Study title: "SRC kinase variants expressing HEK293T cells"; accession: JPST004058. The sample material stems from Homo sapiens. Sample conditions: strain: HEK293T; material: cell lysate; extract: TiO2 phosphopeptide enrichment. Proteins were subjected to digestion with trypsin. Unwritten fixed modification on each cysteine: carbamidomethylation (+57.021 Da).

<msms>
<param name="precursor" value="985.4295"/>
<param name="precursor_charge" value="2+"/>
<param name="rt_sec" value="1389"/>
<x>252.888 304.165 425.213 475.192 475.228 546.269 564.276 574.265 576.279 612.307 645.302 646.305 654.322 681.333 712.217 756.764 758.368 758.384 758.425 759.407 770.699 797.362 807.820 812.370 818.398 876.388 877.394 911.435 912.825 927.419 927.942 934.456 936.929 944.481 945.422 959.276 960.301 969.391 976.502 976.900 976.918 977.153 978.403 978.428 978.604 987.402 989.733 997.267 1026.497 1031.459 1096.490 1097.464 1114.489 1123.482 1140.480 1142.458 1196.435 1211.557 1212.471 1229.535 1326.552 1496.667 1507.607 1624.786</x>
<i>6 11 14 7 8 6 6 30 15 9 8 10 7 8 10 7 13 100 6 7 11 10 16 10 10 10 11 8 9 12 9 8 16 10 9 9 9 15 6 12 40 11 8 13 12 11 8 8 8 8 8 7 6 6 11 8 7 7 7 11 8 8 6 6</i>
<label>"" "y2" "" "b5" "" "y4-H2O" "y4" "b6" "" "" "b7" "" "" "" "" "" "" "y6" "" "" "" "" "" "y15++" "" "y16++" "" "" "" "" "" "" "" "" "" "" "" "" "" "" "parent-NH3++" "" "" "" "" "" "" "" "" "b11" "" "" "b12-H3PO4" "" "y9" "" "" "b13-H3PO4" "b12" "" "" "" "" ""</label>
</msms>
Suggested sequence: MSQGAVANANST[Phospho]PPPYER [moderate]; alternatively MSQGAVANANS[Phospho]TPPPYER [very low]
From protein: RNA-binding protein 14 (RBM14, Q96PK6)
Taxon: Homo sapiens